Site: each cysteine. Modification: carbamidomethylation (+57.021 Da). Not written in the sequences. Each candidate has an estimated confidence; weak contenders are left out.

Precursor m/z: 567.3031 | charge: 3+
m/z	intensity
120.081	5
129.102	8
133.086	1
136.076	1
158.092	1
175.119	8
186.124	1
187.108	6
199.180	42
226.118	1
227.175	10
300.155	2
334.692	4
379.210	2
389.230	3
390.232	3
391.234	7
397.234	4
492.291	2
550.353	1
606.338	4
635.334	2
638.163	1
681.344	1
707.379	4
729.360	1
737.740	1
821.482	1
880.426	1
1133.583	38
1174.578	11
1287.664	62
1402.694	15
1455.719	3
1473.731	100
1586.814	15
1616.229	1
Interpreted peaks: no ion series assigned
Top hit: unknown

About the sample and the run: Taxon: Homo sapiens. Sample conditions: material: cerebrospinal fluid. Protein cleavage by trypsin. Analysis was carried out on Q Exactive. The peak lists were processed by MaxQuant, which moves fragments of known charge to their 1+ m/z.